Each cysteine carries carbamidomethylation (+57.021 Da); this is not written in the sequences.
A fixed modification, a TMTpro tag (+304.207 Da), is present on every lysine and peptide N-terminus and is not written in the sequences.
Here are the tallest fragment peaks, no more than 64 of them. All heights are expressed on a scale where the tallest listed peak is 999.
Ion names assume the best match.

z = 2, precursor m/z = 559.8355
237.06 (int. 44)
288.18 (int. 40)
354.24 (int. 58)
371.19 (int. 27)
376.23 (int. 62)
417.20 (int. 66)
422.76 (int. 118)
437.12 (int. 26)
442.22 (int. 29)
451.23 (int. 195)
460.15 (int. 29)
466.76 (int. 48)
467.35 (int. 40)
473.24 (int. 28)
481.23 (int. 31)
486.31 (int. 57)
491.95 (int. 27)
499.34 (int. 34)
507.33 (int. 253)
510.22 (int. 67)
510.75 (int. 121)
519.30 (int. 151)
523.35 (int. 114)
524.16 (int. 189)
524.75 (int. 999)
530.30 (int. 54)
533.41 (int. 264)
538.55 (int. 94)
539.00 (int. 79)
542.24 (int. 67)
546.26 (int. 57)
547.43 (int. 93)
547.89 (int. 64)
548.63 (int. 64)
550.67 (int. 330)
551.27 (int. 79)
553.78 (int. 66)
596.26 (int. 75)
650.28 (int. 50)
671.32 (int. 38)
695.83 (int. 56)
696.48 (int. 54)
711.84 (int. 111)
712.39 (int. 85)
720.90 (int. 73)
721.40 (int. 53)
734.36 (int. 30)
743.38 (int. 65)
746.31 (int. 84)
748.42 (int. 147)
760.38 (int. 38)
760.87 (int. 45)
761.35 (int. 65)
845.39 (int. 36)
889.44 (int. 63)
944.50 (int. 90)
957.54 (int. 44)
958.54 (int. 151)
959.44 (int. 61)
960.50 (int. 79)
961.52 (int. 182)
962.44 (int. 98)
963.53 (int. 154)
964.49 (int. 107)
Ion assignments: prec-H2O 2+ (550.67); b4 (748.42); b2 (523.35); b6 (944.50); y5 (596.26); y6 (743.38); b1 (376.23); y3-NH3 (354.24); b5 (845.39); y4 (499.34); y3 (371.19)
Match: AFPQPVR, 90%
Modifications: only the fixed ones; Calculated monoisotopic mass: 1117.6569 Da; Error: -0.4 ppm; Explained intensity: 16%; Protein match: Phosphotransferase (KY5_2476, A0A291Q7U2); Location: 315-321; Neutral mass: 1117.656 Da

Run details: The sample originates from Streptomyces formicae. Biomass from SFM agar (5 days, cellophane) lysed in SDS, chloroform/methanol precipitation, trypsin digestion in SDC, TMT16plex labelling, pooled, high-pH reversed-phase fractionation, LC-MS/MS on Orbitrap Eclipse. Experimental condition: material: whole-cell biomass; medium: SFM agar; time: 5 days growth. The digesting enzyme was trypsin. MS/MS on Orbitrap Eclipse, fragmentation by CID. Fragment masses are of low resolution, good to about 0.5 m/z.